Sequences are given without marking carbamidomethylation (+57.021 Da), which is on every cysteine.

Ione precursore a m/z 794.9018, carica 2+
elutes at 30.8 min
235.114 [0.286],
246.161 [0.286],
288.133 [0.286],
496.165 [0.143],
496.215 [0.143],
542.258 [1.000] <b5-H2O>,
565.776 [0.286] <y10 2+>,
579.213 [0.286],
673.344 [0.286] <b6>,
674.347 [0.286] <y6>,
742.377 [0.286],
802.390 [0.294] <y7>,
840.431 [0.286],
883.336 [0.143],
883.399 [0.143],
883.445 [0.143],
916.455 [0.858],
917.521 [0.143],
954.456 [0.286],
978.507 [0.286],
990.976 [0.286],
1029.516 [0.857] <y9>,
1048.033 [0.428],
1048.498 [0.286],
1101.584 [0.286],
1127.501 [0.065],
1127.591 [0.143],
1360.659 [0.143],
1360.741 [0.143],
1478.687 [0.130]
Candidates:
- [Gln->pyro-Glu]-QLSFTLNQDEAIAR, high, 90%
Formula: C69H109N19O24 | Error: -0.2 ppm | Share of listed intensity explained: 34% | Bonds covered: 5 of 13 | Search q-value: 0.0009 | Residues whose order the peaks leave open: Q1-F4, D9-R14

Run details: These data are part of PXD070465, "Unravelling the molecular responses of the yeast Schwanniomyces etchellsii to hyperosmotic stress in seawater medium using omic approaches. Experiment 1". Experimental condition: organism: Schwanniomyces etchellsii; strain: CECT 11406; material: yeast cells. Proteolysis: trypsin. MS/MS acquired on TripleTOF 6600+.